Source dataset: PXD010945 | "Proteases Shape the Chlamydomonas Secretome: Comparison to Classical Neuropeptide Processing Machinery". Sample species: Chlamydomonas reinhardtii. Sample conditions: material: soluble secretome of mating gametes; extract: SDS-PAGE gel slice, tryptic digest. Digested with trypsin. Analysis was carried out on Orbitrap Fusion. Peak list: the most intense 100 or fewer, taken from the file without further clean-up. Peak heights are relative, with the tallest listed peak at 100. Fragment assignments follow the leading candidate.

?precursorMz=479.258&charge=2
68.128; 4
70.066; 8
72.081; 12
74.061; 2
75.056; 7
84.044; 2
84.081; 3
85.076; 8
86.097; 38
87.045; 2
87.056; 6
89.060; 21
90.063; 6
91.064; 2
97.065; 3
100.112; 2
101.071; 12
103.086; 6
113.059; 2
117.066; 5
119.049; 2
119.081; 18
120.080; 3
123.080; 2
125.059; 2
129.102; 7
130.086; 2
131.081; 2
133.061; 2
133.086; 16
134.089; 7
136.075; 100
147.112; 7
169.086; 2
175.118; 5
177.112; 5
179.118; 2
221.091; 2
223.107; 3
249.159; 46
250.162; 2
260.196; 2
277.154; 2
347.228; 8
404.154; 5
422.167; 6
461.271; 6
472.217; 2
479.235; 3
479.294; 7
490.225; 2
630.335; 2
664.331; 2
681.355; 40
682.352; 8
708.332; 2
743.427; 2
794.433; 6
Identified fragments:
y1 +K	147.112
y2 +L	260.196
y3 +S	347.228
y4 +N	461.271
y6 +GY	681.355
y7 +L	794.433
b2 +YL	277.154
y1-H2O	129.102
y1-NH3	130.086
y6-NH3	664.331
a2	249.159
internal-GY	221.091
internal-GYNS	422.167
immonium K-NH3	84.081
immonium L/I	86.097
immonium N	87.056
immonium Y	136.075
a2 isotope	250.162
y6 isotope	682.352
Match: YLGYNSLK
Est. probability: 0.99
Chemical formula: C45H68N10O13
Theoretical neutral mass: 956.4967 Da
Cleavages seen: 6 of 7
Species: Chlamydomonas reinhardtii
Measured neutral mass: 956.501 Da
Stretches of unproven order: G3-Y4